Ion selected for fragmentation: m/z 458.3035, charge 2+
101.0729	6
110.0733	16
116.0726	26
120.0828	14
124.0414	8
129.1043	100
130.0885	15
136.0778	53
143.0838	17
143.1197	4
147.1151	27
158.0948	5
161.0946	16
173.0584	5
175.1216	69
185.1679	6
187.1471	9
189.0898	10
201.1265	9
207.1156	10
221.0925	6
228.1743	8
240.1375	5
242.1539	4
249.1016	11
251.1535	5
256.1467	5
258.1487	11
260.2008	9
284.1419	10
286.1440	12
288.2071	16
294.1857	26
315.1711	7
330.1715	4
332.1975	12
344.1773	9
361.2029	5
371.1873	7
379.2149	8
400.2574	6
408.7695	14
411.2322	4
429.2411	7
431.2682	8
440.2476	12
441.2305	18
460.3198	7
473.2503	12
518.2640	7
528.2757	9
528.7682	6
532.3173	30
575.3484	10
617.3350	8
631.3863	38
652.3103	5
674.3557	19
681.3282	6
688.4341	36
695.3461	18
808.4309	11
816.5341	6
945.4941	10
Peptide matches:
* VKIDTVIK [firm]
Molecular formula: C42H78N10O12 | Precursor error: +13.5 ppm | Backbone bonds with an ion: 6 of 7 | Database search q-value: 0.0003 | Measured neutral mass: 914.592 Da | Residues the ladder does not order: T5-V6
Interpreted peaks: y1-H2O (129.10) | y1-NH3 (130.09) | y1 (147.12) | b2 (228.17) | y2 (260.20) | y7-NH3(2+) (400.26) | y7(2+) (408.77) | y4 (460.32) | y5 (575.35) | y6 (688.43) | y7 (816.53)

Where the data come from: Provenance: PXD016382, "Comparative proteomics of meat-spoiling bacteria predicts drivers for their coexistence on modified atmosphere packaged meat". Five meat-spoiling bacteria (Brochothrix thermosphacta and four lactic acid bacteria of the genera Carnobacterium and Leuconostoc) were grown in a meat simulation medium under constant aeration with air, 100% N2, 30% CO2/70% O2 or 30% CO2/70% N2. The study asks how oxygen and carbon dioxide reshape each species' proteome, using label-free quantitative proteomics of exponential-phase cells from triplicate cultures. Sample details: material: bacterial cells; medium: meat simulation medium; time: exponential growth phase. Proteins were cut into peptides with trypsin. Instrument: Q Exactive HF-X, HCD.